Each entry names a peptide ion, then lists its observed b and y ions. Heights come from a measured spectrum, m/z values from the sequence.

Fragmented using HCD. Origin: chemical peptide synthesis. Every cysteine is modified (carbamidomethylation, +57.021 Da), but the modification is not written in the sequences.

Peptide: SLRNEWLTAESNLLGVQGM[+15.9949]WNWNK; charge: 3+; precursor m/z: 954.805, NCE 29
757.884 = 1000 (b13++)
1235.563 = 1000 (y10+)
951.414 = 688 (y7+)
899.473 = 562 (b7+)
261.156 = 500 (y2+)
786.389 = 438 (b6+)
1348.647 = 438 (y11+)
447.235 = 375 (y3+)
747.357 = 375 (y5+)
1079.473 = 375 (y8+)
450.240 = 312 (b7++)
561.278 = 312 (y4+)
1000.521 = 312 (b8+)
1200.601 = 312 (b10+)
1401.676 = 312 (b12+)
1071.558 = 250 (b9+)
1287.633 = 250 (b11+)
1514.760 = 250 (b13+)
147.113 = 188 (y1+)
701.341 = 188 (b12++)
1178.541 = 188 (y9+)
1783.934 = 188 (b16+)
600.310 = 125 (b5+)
1301.629 = 125 (b22++)

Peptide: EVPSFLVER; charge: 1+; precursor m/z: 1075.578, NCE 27
946.536 = 1000 (y8+)
175.119 = 930 (y1+)
673.356 = 450 (b6+)
847.467 = 310 (y7+)
772.424 = 180 (b7+)
516.314 = 120 (y4+)
901.467 = 100 (b8+)
304.162 = 90 (y2+)
560.271 = 80 (b5+)
403.230 = 60 (y3+)

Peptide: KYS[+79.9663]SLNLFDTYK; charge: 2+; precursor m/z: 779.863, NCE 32
292.166 = 1000 (b2+)
147.113 = 691 (y1+)
411.224 = 647 (y3+)
1100.562 = 603 (y9+)
310.176 = 588 (y2+)
673.319 = 573 (y5+)
526.251 = 529 (y4+)
900.446 = 485 (y7+)
786.403 = 265 (y6+)
1013.530 = 221 (y8+)
886.407 = 191 (b7+)
1148.502 = 191 (b9+)
1033.475 = 162 (b8+)
773.323 = 147 (b6+)
1267.561 = 118 (y10+)
459.164 = 59 (b3+)

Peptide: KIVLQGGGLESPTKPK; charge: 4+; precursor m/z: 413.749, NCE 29
341.255 = 1000 (b3+)
454.339 = 960 (b4+)
657.393 = 810 (y6+)
570.361 = 800 (y5+)
244.166 = 670 (y2+)
535.796 = 610 (y11++)
786.436 = 570 (y7+)
285.684 = 300 (y5++)
478.774 = 250 (y9++)
507.285 = 230 (y10++)
450.263 = 160 (y8++)
329.200 = 150 (y6++)
393.721 = 150 (y7++)
372.261 = 140 (y3+)
147.113 = 120 (y1+)
473.308 = 120 (y4+)
291.702 = 110 (b5++)
242.186 = 90 (b2+)
300.511 = 70 (y8+++)
338.526 = 50 (y10+++)
582.397 = 40 (b5+)
320.213 = 30 (b6++)
753.462 = 30 (b8+)
319.519 = 20 (y9+++)
470.277 = 20 (b14+++)
599.825 = 20 (y12++)
899.520 = 20 (y8+)
656.367 = 10 (y13++)
866.546 = 10 (b9+)
956.541 = 10 (y9+)

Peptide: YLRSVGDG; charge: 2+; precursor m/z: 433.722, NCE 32
590.289 = 1000 (y6+)
676.378 = 720 (b6+)
703.373 = 700 (y7+)
191.066 = 460 (y2+)
791.405 = 420 (b7+)
520.288 = 410 (b4+)
619.356 = 340 (b5+)
433.256 = 260 (b3+)
248.088 = 100 (y3+)
277.155 = 80 (b2+)
260.648 = 40 (b4++)

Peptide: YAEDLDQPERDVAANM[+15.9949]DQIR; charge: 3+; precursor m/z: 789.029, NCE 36
235.108 = 1000 (b2+)
416.262 = 824 (y3+)
175.119 = 396 (y1+)
829.899 = 297 (y14++)
765.870 = 253 (y13++)
531.289 = 187 (y4+)
479.177 = 154 (b4+)
863.404 = 154 (y7+)
934.441 = 154 (y8+)
887.413 = 132 (y15++)
364.150 = 121 (b3+)
792.367 = 110 (y6+)
1065.990 = 110 (y18++)
943.955 = 99 (y16++)
1001.468 = 77 (y17++)
1101.508 = 77 (y19++)
288.203 = 55 (y2+)
609.275 = 55 (b10++)
652.822 = 55 (y11++)
1332.570 = 55 (b11+)
432.206 = 44 (y7++)
592.261 = 44 (b5+)
678.324 = 44 (y5+)
1033.510 = 44 (y9+)
717.344 = 22 (y12++)

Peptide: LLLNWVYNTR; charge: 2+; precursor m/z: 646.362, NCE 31
952.464 = 1000 (y7+)
227.175 = 880 (b2+)
1065.548 = 790 (y8+)
652.341 = 770 (y5+)
553.273 = 720 (y4+)
838.421 = 720 (y6+)
390.210 = 140 (y3+)
340.259 = 90 (b3+)
175.119 = 60 (y1+)
454.302 = 60 (b4+)
1178.632 = 60 (y9+)
276.167 = 50 (y2+)
419.714 = 40 (y6++)
640.382 = 40 (b5+)
476.735 = 20 (y7++)
533.277 = 20 (y8++)

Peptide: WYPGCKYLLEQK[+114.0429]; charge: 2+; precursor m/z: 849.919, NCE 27
675.348 = 1000 (y10++)
1349.688 = 500 (y10+)
261.156 = 200 (y1+)
389.214 = 90 (y2+)
756.879 = 90 (y11++)
350.150 = 80 (b2+)
631.341 = 70 (y4+)
518.257 = 60 (y3+)
1181.581 = 60 (b9+)
744.425 = 50 (y5+)
1252.635 = 50 (y9+)
1310.624 = 50 (b10+)

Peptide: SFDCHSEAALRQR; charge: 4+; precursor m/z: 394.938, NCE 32
465.759 = 1000 (y8++)
534.289 = 610 (y9++)
356.528 = 350 (y9+++)
448.214 = 250 (y11+++)
409.872 = 240 (y10+++)
357.722 = 230 (y6++)
614.304 = 170 (y10++)
671.818 = 120 (y11++)
175.119 = 110 (y1+)
422.243 = 110 (y7++)
235.108 = 90 (b2+)
497.237 = 70 (y12+++)
303.178 = 40 (y2+)
322.204 = 20 (y5++)
714.437 = 20 (y6+)
930.512 = 20 (y8+)
643.400 = 10 (y5+)
843.480 = 10 (y7+)